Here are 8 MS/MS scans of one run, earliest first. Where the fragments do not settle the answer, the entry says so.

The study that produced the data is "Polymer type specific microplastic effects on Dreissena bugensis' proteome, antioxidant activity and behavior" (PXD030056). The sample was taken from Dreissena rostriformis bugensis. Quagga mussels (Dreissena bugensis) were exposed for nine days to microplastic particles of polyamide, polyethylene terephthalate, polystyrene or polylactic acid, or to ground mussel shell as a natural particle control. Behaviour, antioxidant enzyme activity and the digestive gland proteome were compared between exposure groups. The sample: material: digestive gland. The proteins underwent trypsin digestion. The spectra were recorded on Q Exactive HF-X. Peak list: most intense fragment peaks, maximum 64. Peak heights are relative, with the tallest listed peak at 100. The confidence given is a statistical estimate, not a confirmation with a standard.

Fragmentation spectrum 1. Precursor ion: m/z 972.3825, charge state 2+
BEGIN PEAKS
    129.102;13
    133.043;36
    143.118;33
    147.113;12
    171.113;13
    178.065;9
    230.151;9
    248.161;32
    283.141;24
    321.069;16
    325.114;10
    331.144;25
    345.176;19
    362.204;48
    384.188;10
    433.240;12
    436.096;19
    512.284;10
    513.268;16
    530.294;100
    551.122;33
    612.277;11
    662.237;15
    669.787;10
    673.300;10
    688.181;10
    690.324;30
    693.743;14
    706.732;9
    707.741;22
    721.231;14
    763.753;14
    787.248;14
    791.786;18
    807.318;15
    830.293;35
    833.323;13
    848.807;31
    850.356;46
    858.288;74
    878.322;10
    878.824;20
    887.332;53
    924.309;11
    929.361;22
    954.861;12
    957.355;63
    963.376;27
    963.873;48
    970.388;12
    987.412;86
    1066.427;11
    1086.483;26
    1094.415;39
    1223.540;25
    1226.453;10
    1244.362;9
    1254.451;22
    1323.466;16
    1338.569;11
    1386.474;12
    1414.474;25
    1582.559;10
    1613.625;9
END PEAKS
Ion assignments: 147.113 is y1 +K, 248.161 is y2 +T, 362.204 is y3 +N, 433.240 is y4 +A, 530.294 is y5 +P, 690.324 is y6 +C[Carbamidomethyl], 850.356 is y7 +C[Carbamidomethyl], 987.412 is y8 +H, 1086.483 is y9 +V, 1223.540 is y10 +H, 612.277 is y10^2, 1338.569 is y11 +D, 669.787 is y11^2, 1613.625 is y13 +C[Carbamidomethyl]D, 807.318 is y13^2, 887.332 is y14^2 +C[Carbamidomethyl], 171.113 is b2 +AV, 331.144 is b3 +C[Carbamidomethyl], 721.231 is b6 +C[Carbamidomethyl]DD, 858.288 is b7 +H, 957.355 is b8 +V, 1094.415 is b9 +H, 1254.451 is b10 +C[Carbamidomethyl], 1414.474 is b11 +C[Carbamidomethyl], 707.741 is b11^2, 1582.559 is b13 +PA, 791.786 is b13^2, 848.807 is b14^2 +N, 129.102 is y1-H2O, 230.151 is y2-H2O, 345.176 is y3-NH3, 512.284 is y5-H2O, 513.268 is y5-NH3, 673.300 is y6-NH3, 833.323 is y7-NH3, 970.388 is y8-NH3, 878.322 is y14-H2O^2, 878.824 is y14-NH3^2, 143.118 is a2, 830.293 is a7, 929.361 is a8, 1066.427 is a9, 1226.453 is a10, 1386.474 is a11, 963.376 is precursor-H2O^2, 963.873 is precursor-NH3^2, 283.141 is internal PAN, 321.069 is internal C[Carbamidomethyl]C[Carbamidomethyl], 384.188 is internal PANT, 436.096 is internal C[Carbamidomethyl]C[Carbamidomethyl]D, 551.122 is internal C[Carbamidomethyl]C[Carbamidomethyl]DD, 133.043 is imm(C(cam))
Best match: AVC[Carbamidomethyl]C[Carbamidomethyl]DDHVHC[Carbamidomethyl]C[Carbamidomethyl]PANTK
Estimated confidence: 75%
Runners-up: other (25%)

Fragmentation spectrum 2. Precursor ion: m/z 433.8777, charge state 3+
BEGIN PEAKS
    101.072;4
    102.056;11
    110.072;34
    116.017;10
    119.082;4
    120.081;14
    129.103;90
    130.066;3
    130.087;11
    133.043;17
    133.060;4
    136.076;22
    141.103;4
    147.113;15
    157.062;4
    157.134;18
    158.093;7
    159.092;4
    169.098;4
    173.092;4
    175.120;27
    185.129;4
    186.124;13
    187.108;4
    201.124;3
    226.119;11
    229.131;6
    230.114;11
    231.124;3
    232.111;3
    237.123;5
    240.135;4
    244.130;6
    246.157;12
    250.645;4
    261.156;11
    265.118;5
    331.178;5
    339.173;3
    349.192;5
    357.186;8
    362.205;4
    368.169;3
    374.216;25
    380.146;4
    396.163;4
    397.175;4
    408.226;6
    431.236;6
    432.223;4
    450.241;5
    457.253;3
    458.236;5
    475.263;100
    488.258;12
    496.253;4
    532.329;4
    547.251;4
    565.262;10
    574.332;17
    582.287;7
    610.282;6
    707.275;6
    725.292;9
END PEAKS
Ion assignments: 175.120 is y1 +R, 246.157 is y2 +A, 374.216 is y3 +Q, 475.263 is y4 +T, 574.332 is y5 +V, 186.124 is b2 +GK, 450.241 is b4 +YT, 565.262 is b5 +D, 725.292 is b6 +C[Carbamidomethyl], 158.093 is y1-NH3, 229.131 is y2-NH3, 357.186 is y3-NH3, 457.253 is y4-H2O, 458.236 is y4-NH3, 169.098 is b2-NH3, 331.178 is b3-H2O, 432.223 is b4-H2O, 547.251 is b5-H2O, 201.124 is internal VT, 230.114 is internal TQ, 237.123 is internal YT-CO, 265.118 is internal YT, 380.146 is internal YTD, 101.072 is imm(Q), 133.043 is imm(C(cam)), 136.076 is imm(Y)
Best match: GKYTDC[Carbamidomethyl]VTQAR as its M+1 isotope
Estimated confidence: 99%
Runners-up: none close
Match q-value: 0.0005

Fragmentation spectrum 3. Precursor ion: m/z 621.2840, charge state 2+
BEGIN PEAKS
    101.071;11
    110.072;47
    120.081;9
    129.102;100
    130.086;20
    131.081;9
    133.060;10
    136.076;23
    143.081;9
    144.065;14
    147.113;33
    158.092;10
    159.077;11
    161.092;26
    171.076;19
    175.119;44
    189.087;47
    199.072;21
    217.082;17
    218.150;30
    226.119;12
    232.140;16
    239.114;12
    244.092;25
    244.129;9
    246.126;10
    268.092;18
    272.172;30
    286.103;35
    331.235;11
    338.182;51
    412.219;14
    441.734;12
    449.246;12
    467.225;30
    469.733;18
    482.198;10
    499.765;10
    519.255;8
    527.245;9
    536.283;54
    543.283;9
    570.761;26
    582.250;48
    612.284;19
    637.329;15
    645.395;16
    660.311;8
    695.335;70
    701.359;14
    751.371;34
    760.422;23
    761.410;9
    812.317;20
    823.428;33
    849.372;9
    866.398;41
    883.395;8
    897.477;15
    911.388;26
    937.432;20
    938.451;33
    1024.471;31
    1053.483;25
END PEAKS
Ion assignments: 175.119 is y1 +R, 338.182 is y2 +Y, 467.225 is y3 +E, 582.250 is y4 +D, 695.335 is y5 +L, 823.428 is y6 +K, 412.219 is y6^2, 938.451 is y7 +D, 469.733 is y7^2, 1053.483 is y8 +S[Formyl], 527.245 is y8^2, 570.761 is y9^2 +S, 189.087 is b2 +TS, 158.092 is y1-NH3, 171.076 is b2-H2O, 286.103 is b3-H2O, 161.092 is a2, 612.284 is precursor-H2O^2, 244.129 is internal DK, 136.076 is imm(Y)
Best match: TSS[Formyl]DKLDEYR
Estimated confidence: 90%
Runners-up: none close
Precursor error: -3.0 ppm
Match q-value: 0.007
Protein: UDP-N-acetylglucosamine diphosphorylase (DPMN_012763, A0A9D4N328)
Protein positions: 111-120

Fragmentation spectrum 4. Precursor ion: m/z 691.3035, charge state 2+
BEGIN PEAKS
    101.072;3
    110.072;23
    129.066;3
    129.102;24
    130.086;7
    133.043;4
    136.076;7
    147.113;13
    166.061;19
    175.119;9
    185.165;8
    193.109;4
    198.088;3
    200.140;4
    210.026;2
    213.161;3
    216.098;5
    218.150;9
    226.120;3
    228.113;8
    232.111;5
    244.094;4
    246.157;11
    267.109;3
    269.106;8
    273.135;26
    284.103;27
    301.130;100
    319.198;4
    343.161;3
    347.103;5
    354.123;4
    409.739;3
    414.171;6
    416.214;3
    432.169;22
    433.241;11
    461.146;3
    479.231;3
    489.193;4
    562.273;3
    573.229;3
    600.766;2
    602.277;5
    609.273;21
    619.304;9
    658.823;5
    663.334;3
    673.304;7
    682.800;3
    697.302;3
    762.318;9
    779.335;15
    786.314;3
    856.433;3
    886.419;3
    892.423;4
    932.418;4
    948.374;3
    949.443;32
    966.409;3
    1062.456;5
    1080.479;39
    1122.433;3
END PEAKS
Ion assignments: 147.113 is y1 +K, 218.150 is y2 +A, 319.198 is y3 +T, 433.241 is y4 +N, 619.304 is y6 +GE, 779.335 is y7 +C[Carbamidomethyl], 892.423 is y8 +I, 949.443 is y9 +G, 1080.479 is y10 +M, 301.130 is b2 +FH[Oxidation], 432.169 is b3 +M, 489.193 is b4 +G, 602.277 is b5 +I, 948.374 is b8 +C[Carbamidomethyl]GE, 129.102 is y1-H2O, 130.086 is y1-NH3, 200.140 is y2-H2O, 416.214 is y4-NH3, 932.418 is y9-NH3, 573.229 is b10-H2O^2, 273.135 is a2, 198.088 is internal NT-H2O, 216.098 is internal NT, 244.094 is internal EN, 347.103 is internal C[Carbamidomethyl]GE, 461.146 is internal C[Carbamidomethyl]GEN, 110.072 is imm(H), 133.043 is imm(C(cam))
Best match: FH[Oxidation]MGIC[Carbamidomethyl]GENTAK as its M+1 isotope
Estimated confidence: 99%
Runners-up: none close

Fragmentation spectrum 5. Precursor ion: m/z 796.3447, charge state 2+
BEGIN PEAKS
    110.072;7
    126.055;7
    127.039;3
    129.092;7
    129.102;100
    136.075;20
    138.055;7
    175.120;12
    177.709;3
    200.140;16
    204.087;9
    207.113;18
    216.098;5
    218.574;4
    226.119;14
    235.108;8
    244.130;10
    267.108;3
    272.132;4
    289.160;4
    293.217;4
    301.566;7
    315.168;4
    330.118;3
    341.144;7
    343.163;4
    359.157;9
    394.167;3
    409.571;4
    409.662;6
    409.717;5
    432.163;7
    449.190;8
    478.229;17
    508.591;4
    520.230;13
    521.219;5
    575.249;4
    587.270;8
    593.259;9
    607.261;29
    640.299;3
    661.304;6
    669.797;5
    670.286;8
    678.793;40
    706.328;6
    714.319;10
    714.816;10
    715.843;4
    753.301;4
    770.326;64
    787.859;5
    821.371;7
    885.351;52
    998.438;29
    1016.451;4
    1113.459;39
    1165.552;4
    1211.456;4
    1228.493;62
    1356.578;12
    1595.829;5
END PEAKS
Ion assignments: 175.120 is y1 +R, 289.160 is y2 +N, 449.190 is y3 +C[Carbamidomethyl], 520.230 is y4 +A, 607.261 is y5 +S, 770.326 is y6 +Y, 885.351 is y7 +D, 998.438 is y8 +L, 1113.459 is y9 +D, 1228.493 is y10 +D, 1356.578 is y11 +K, 678.793 is y11^2, 714.319 is y12^2 +A, 235.108 is b2 +YA, 478.229 is b4 +KD, 593.259 is b5 +D, 706.328 is b6 +L, 821.371 is b7 +D, 272.132 is y2-NH3, 432.163 is y3-NH3, 753.301 is y6-NH3, 1211.456 is y10-NH3, 669.797 is y11-H2O^2, 670.286 is y11-NH3^2, 575.249 is b5-H2O, 207.113 is a2, 200.140 is internal AK, 244.130 is internal KD, 315.168 is internal AKD, 359.157 is internal KDD, 136.075 is imm(Y), 714.816 is y12^2 isotope
Best match: YAKDDLDYSAC[Carbamidomethyl]NR as its M+1 isotope
Estimated confidence: 99%
Runners-up: none close
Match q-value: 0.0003

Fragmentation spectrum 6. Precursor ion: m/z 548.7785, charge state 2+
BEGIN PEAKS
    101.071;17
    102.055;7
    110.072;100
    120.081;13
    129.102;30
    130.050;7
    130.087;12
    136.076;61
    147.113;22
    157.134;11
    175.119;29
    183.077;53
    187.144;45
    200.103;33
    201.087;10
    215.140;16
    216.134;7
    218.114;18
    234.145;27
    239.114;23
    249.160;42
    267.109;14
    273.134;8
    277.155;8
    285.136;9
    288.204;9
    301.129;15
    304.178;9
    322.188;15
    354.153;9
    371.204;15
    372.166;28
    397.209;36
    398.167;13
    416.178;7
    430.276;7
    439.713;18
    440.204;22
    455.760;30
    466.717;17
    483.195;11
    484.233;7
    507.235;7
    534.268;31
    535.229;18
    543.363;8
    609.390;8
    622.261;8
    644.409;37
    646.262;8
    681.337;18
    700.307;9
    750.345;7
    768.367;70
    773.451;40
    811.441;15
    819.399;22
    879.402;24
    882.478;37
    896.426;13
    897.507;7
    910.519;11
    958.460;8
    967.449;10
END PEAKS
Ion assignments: 147.113 is y1 +K, 234.145 is y2 +S, 371.204 is y3 +H, 819.399 is y7, 277.155 is b2 +YL, 129.102 is y1-H2O, 130.087 is y1-NH3, 216.134 is y2-H2O, 249.160 is a2, 110.072 is imm(H), 136.076 is imm(Y)
Best match: YLADYVHSK as its M+1 isotope
Estimated confidence: 45%
Runners-up: other (55%)

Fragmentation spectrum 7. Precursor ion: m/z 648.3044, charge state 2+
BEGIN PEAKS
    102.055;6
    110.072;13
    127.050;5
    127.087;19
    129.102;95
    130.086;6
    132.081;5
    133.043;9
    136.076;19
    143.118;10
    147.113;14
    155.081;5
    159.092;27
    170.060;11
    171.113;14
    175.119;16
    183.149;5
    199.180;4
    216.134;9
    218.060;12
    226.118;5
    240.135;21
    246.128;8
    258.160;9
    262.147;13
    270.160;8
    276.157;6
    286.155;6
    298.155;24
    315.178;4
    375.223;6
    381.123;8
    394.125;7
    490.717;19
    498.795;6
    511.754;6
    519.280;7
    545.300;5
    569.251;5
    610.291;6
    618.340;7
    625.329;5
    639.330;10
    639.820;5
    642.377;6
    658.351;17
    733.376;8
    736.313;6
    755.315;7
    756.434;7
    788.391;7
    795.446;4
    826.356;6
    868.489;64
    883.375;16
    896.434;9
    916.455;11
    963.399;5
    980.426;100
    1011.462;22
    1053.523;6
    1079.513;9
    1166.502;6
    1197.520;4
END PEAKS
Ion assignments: 175.119 is y1 +R, 569.251 is y4 +SFC[Carbamidomethyl], 755.315 is y6 +GE, 826.356 is y7 +A, 883.375 is y8 +G, 980.426 is y9 +P, 490.717 is y9^2, 1166.502 is y10 +W, 315.178 is b2 +KW, 963.399 is y9-NH3, 298.155 is b2-NH3, 226.118 is internal PGA, 102.055 is imm(E), 133.043 is imm(C(cam)), 159.092 is imm(W)
Best match: KWPGAGESFC[Carbamidomethyl]R as its M+1 isotope
Estimated confidence: 99%
Runners-up: none close
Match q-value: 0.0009
Protein: Alpha-soluble NSF attachment protein (DPMN_101682, A0A9D4R8J9)
Protein positions: 55-65

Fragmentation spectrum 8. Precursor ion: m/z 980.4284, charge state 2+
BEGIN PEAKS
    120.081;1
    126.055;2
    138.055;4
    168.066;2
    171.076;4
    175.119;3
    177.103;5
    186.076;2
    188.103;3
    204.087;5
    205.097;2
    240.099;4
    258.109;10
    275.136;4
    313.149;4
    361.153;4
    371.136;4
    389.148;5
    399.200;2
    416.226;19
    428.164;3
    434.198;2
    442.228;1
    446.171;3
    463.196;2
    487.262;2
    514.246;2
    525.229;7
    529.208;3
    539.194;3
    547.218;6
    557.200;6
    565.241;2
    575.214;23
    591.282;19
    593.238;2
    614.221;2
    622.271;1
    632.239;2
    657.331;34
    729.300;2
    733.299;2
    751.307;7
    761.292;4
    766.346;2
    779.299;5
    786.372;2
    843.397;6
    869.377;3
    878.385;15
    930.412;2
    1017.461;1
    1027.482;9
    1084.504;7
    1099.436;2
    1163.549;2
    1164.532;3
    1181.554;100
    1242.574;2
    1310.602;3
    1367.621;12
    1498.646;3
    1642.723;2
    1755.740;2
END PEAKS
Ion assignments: 175.119 is y1 +R, 416.226 is y4 +P[Oxidation]GA, 487.262 is y5 +A, 657.331 is y7 +P[Oxidation]G, 786.372 is y8 +E, 843.397 is y9 +G, 1027.482 is y11 +PS, 514.246 is y11^2, 1084.504 is y12 +G, 1181.554 is y13 +P, 591.282 is y13^2, 1310.602 is y14 +E, 1367.621 is y15 +G, 1498.646 is y16 +M, 1642.723 is y18 +GS, 878.385 is y19^2 +P[Oxidation], 205.097 is b2 +GF, 593.238 is b6, 779.299 is b8 +GE, 399.200 is y4-NH3, 1163.549 is y13-H2O, 1164.532 is y13-NH3, 869.377 is y19-H2O^2, 761.292 is b8-H2O, 177.103 is a2, 565.241 is a6, 751.307 is a8, 171.076 is internal P[Oxidation]G, 240.099 is internal P[Oxidation]GS-H2O, 258.109 is internal P[Oxidation]GS, 313.149 is internal AP[Oxidation]GA, 389.148 is internal P[Oxidation]GSM, 446.171 is internal P[Oxidation]GSMG, 525.229 is internal PGPSGE, 575.214 is internal P[Oxidation]GSMGE, 120.081 is imm(F)
Best match: GFP[Oxidation]GSMGEPGPSGEP[Oxidation]GAP[Oxidation]GAR
Estimated confidence: 75%
Runners-up: other (25%)